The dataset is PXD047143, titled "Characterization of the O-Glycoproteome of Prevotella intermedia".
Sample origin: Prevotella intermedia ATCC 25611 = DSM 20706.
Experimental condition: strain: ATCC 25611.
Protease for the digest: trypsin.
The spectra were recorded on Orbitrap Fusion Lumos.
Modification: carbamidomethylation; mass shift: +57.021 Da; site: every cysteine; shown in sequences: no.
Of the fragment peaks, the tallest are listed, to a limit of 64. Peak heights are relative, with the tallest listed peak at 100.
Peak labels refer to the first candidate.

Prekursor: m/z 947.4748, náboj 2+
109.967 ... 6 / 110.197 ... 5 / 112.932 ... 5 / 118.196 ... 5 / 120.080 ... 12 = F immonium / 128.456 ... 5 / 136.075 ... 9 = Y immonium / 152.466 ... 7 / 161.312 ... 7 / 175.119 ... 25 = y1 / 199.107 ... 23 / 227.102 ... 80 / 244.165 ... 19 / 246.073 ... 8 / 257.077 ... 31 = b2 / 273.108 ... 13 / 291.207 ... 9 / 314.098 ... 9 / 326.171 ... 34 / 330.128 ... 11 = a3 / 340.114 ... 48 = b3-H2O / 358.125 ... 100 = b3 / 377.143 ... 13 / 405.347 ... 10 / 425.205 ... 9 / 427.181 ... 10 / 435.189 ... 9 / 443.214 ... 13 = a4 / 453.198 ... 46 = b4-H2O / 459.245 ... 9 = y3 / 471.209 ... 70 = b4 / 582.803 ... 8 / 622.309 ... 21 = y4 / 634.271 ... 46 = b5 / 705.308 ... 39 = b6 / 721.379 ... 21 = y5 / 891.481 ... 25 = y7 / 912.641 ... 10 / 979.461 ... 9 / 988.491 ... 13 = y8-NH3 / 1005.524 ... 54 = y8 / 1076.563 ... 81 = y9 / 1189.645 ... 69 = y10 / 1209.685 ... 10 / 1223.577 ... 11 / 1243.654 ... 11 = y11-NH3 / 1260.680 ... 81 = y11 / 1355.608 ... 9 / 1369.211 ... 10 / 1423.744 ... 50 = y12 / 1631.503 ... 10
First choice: [+26.0157]-DDTLYALANGIVYFHR
Probability correct: 90%
Modified residues: an acetaldehyde adduct on the N-terminus
Calculated monoisotopic mass: 1892.9421 Da
Error: -3.7 ppm
Cleavages seen: 12 of 15
Protein match: Large ribosomal subunit protein bL27 (rpmA, A0A0H5B463)
Taxon: Prevotella intermedia
Precursor neutral mass: 1892.935 Da